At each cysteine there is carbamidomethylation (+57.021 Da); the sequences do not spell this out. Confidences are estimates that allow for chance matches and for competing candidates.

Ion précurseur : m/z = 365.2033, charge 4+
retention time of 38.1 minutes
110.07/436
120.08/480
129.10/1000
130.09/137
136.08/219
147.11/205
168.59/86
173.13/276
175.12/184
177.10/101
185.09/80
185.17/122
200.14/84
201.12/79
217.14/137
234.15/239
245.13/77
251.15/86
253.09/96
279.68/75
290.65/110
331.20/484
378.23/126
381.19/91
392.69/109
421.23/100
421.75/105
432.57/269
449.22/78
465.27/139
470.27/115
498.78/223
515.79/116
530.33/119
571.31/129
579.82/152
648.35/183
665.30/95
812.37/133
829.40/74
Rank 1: KDHPFGFVAKPSK
Estimated probability: 99%
Precursor mass error: +1.0 ppm
Explained intensity: 50%
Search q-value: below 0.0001
Source protein: UBC core domain-containing protein (DPMN_023623, A0A9D4LL28)
Position in protein: 18-30
Precursor neutral mass: 1456.784 Da
Fragment annotation:
* 147.11 = y1
* 234.15 = y2
* 331.20 = y3
* 530.33 = y5
* 381.19 = b3
* 829.40 = b7
* 129.10 = y1-H2O
* 130.09 = y1-NH3
* 665.30 = b6-NH3
* 812.37 = b7-NH3
* 449.22 = PFGF internal
* 110.07 = Imm-H
* 120.08 = Imm-F

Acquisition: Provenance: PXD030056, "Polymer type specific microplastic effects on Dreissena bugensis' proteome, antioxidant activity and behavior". The origin of the sample is Dreissena rostriformis bugensis. The sample: material: digestive gland. Enzymatic digestion was performed using trypsin. Data were collected on Q Exactive HF-X.